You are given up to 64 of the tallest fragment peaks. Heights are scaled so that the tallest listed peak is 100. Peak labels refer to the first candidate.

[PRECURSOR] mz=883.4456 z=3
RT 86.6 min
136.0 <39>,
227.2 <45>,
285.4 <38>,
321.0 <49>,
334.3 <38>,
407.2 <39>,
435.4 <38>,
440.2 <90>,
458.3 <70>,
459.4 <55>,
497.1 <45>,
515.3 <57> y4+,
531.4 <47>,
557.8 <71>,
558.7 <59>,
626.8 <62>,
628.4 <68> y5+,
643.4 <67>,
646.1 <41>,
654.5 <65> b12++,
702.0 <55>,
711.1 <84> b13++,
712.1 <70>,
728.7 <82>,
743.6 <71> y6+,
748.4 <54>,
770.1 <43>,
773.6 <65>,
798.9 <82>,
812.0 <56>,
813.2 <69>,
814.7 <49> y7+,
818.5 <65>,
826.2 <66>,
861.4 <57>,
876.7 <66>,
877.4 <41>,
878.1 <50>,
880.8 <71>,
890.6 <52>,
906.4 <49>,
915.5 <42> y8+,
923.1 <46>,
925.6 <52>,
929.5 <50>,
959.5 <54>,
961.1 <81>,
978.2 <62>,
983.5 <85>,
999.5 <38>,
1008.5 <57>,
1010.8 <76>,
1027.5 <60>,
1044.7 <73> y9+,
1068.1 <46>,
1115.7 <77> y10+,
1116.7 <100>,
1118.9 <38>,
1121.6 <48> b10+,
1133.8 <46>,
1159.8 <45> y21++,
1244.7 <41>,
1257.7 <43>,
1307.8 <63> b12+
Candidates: {"SNETATFDRVADIIAETADIPRDK": "near certain, 99%"}
Modified residues: none; Elemental formula: C112H182N32O42; Theoretical neutral mass: 2647.3089 Da; Mass error: +2.3 ppm; Intensity explained: 20%; Cleavages seen: 11 of 23; Organism: Methylorubrum extorquens; Precursor neutral mass: 2647.315 Da

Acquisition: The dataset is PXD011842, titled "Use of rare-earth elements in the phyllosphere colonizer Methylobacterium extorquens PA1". Sample source (organism): Methylorubrum extorquens PA1. Sample conditions: strain: PA1; material: bacterial cells. The protease here was trypsin. These are HCD spectra acquired on Orbitrap Fusion. Fragment m/z values are accurate only to about 0.5.